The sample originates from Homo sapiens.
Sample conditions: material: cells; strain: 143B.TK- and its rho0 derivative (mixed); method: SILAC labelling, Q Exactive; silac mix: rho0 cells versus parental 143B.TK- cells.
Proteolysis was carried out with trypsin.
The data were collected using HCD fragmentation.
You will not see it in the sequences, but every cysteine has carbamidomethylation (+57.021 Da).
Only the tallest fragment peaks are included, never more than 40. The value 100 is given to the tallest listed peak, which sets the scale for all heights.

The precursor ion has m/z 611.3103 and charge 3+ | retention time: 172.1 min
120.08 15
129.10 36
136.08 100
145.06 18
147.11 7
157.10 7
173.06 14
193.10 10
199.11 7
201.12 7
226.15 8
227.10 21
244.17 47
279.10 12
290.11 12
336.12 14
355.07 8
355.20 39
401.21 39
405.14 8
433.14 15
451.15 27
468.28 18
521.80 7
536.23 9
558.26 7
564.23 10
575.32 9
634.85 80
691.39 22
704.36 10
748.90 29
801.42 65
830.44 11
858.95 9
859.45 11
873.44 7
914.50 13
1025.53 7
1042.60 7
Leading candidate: N[+0.9840]GYDLPEKLPESLMPK 99%
Modifications: deamidation on N1
Formula: C82H130N18O27S
Calculated mass: 1830.9074 Da
Backbone bonds with an ion: 12 of 15
Protein match: RalBP1-associated Eps domain-containing protein 1 (REPS1, Q96D71)
Organism: Homo sapiens
Neutral mass: 1830.909 Da
Residues the ladder does not order: P6-E7, S12-M14
Fragment assignments: {"129.10": "y1-H2O", "136.08": "immonium Y", "145.06": "a2", "147.11": "y1", "173.06": "b2", "199.11": "PE-CO internal", "201.12": "SL internal", "226.15": "y2-H2O", "227.10": "PE internal", "244.17": "y2", "279.10": "YD internal", "336.12": "b3", "355.20": "PEK internal", "401.21": "y7^2", "433.14": "b4-H2O", "451.15": "b4", "468.28": "LPEK internal", "521.80": "y9^2", "536.23": "a5", "558.26": "PESLM internal", "564.23": "b5", "575.32": "y5", "634.85": "y11^2", "691.39": "y12^2", "704.36": "y6", "748.90": "y13^2", "801.42": "y7", "830.44": "y14^2", "858.95": "y15^2", "859.45": "y15^2 iso1", "914.50": "y8", "1042.60": "y9"}